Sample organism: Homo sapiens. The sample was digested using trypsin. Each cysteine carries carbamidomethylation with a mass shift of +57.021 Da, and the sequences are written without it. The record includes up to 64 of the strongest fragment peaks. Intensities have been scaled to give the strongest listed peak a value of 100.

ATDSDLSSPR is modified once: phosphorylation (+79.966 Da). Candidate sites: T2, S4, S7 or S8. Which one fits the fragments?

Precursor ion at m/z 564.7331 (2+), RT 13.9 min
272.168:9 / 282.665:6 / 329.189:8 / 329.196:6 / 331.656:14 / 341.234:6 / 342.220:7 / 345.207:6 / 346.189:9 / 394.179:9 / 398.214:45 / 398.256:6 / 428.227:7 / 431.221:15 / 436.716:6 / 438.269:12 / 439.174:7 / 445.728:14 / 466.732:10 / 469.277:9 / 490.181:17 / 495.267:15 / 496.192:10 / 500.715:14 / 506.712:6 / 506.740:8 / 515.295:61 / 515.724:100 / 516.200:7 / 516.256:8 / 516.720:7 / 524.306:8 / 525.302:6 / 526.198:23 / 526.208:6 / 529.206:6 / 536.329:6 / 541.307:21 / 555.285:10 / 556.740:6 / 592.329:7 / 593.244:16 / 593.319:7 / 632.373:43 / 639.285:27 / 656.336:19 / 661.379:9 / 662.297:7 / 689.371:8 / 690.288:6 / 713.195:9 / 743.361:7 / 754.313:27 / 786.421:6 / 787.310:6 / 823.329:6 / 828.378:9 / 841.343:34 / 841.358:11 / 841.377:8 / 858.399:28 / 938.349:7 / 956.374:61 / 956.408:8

The site of modification is S8; the peptide is ATDSDLSS(ph)PR. Judged by y3 at 439.174 and b7 at 690.288, the fit is to S8 and not to S7. What is seen for y4 at 526.198, y5 at 639.285 and y6 at 754.313 fits S8 and does not fit S4. With the modification on S8 there is a fit to y5 at 639.285, y7 at 841.343 and y8 at 956.374; with it on T2 there is not.

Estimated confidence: 0.90
Alternative assignments: ATDSDLS(ph)SPR | 0.05
Labelled peaks (first sequence):
| m/z | ion |
|---|---|
| 272.168 | y2 |
| 428.227 | y4-H3PO4 |
| 439.174 | y3 |
| 490.181 | b5 |
| 526.198 | y4 |
| 529.206 | y9 2+ |
| 541.307 | y5-H3PO4 |
| 639.285 | y5 |
| 656.336 | y6-H3PO4 |
| 662.297 | a7 |
| 690.288 | b7 |
| 743.361 | y7-H3PO4 |
| 754.313 | y6 |
| 823.329 | y7-H2O |
| 841.343 | y7 |
| 858.399 | y8-H3PO4 |
| 938.349 | y8-H2O |
| 956.374 | y8 |